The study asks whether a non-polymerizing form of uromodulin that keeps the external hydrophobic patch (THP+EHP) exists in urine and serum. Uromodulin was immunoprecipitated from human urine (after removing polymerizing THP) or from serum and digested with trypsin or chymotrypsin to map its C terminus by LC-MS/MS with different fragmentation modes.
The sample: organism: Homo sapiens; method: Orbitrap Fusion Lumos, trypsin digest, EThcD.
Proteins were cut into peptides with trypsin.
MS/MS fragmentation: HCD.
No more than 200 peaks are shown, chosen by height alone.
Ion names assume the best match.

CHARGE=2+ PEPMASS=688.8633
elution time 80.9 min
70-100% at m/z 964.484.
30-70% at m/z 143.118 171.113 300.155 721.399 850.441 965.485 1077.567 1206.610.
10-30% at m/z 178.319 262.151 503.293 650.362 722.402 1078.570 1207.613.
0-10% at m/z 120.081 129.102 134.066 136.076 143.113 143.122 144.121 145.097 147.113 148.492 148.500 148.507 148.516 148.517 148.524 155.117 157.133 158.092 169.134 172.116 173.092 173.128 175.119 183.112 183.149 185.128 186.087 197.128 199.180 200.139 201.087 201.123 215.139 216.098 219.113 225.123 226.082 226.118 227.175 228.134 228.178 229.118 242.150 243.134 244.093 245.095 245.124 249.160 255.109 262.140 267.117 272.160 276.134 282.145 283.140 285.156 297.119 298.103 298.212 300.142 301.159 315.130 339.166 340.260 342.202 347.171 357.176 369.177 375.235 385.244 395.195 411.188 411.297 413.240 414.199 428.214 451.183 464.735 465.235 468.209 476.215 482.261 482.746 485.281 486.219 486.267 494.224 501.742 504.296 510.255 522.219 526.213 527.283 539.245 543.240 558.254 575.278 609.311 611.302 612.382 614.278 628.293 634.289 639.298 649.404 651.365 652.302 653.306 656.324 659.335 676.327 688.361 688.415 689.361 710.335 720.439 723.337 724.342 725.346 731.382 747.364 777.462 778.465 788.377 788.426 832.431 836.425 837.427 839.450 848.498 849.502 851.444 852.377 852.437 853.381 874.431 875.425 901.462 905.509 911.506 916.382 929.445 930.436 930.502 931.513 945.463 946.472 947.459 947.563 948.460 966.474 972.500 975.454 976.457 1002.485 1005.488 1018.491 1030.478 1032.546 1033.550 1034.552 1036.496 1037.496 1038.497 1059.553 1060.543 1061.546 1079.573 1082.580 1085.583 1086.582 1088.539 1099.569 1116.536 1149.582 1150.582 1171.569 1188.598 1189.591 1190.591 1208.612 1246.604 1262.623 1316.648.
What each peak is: y1 +R = 175.119, y2 +S = 262.151, y3 +I = 375.235, y4 +Q = 503.293, y5 +F = 650.362, y6 +A = 721.399, y7 +E = 850.441, y8 +N = 964.484, y8 2+ = 482.746, y9 +I = 1077.567, y10 +E = 1206.610, b2 +AV = 171.113, b3 +E = 300.155, b4 +I = 413.240, b5 +N = 527.283, b6 +E = 656.324, b8 +AF = 874.431, b9 +Q = 1002.485, y1-NH3 = 158.092, y2-NH3 = 245.124, y4-H2O = 485.281, y4-NH3 = 486.267, y7-H2O = 832.431, y8-H2O = 946.472, y8-NH3 = 947.459, y9-H2O = 1059.553, y9-NH3 = 1060.543, y10-H2O = 1188.598, y10-NH3 = 1189.591, b3-H2O = 282.145, b5-NH3 = 510.255, b6-NH3 = 639.298, b7-NH3 = 710.335, a2 = 143.118, a3 = 272.160, a4 = 385.244, int EA-CO = 173.092, int IS-CO = 173.128, int IS-H2O = 183.112, int IN-CO = 200.139, int EA = 201.087, int IS = 201.123, int EI-CO = 215.139, int NE-CO = 216.098, int AF = 219.113, int EI-H2O = 225.123, int NE-H2O = 226.082, int IN = 228.134, int VE = 229.118, int QI = 242.150, int EI = 243.134, int NE = 244.093, int FQ = 276.134, int NEA-H2O = 297.119, int NEA = 315.130, int EIN-H2O = 339.166, int VEI = 342.202, int AFQ = 347.171, int EIN = 357.176, int INEA = 428.214, int EAFQ = 476.215, int EINE = 486.219, immonium F = 120.081, a2 isotope = 144.121, b2 isotope = 172.116, int NE isotope = 245.095, b3 isotope = 301.159, y4 isotope = 504.296, y5 isotope = 651.365, y6 isotope = 722.402, y7 isotope = 851.444, y8-NH3 isotope = 948.460, y8 isotope = 965.485, y9-NH3 isotope = 1061.546, y9 isotope = 1078.570, y9 2nd isotope = 1079.573, y10-NH3 isotope = 1190.591, y10 isotope = 1207.613, y10 2nd isotope = 1208.612
Top candidate: AVEINEAFQISR, 99%
Modified residues: none | Monoisotopic mass: 1375.7096 Da | Intensity explained: 75% | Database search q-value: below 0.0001 | Measured neutral mass: 1375.712 Da | Order not fixed by the main ion series: A1-V2
Probable second peptide in the scan: LKESTGMSPANVAGAYVIVR (3+, m/z 688.37): y5 = 649.404, y6 = 720.439, y7 = 777.462, y8 = 848.498, y9 = 947.563, b11 = 1116.536